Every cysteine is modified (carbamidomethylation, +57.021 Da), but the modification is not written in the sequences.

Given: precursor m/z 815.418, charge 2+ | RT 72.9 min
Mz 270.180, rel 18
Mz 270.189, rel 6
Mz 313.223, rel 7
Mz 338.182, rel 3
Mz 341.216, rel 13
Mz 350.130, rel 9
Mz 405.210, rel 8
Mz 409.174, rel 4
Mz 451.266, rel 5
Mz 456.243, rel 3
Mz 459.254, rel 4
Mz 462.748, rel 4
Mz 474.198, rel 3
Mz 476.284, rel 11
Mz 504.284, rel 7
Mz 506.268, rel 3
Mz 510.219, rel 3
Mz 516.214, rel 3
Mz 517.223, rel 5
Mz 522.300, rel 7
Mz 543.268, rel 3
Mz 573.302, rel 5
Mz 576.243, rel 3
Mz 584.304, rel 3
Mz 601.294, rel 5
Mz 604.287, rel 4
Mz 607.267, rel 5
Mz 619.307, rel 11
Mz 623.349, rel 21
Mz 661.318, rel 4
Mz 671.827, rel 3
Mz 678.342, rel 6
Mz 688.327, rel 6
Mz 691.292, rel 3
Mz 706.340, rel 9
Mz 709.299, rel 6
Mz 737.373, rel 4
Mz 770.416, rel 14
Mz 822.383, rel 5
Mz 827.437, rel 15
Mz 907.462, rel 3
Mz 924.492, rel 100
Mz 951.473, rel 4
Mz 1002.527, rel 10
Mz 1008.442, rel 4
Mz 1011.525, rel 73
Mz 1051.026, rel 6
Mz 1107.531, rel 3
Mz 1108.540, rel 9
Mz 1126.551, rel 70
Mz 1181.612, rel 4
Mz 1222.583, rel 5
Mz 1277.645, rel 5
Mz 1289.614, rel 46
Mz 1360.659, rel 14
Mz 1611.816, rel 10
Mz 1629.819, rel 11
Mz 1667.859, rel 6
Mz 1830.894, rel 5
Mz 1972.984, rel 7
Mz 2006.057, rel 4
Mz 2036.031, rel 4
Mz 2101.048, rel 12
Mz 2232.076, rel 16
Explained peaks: y2 (338.182); y3 (451.266); y4 (522.300); y5 (623.349); y6 (770.416); y7 (827.437); y8 (924.492); y8++ (462.748); y9 (1011.525); y9++ (506.268); y10 (1126.551); y11 (1289.614); y12 (1360.659); y13++ (737.373); b3 (270.180); b4 (341.216); b5 (504.284); b6 (619.307); b7 (706.340); b11 (1108.540); y8-NH3 (907.462); y12-H2O++ (671.827); b6-H2O (601.294); b7-H2O (688.327); a4 (313.223); a5 (476.284); a7 (678.342); precursor (1629.819); int GLAY (405.210)
Best match: VGLAYDSPGFTALYR, secure, 99%
PTMs: none
Calculated monoisotopic mass: 1628.8199 Da
Explained intensity: 73%
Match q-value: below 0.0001
Residues the ladder does not order: V1-G2, Y14-R15
Another precursor seems to contribute: TLMGAAAYNYIM[+15.9949]KPADSGALIMK [z=3] - y10 (1002.527); y18 (1972.984); y20 (2101.048); y21 (2232.076)

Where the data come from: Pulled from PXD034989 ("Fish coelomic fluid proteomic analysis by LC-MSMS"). The enzyme used for digestion was trypsin. The mass spectrometer was timsTOF Pro.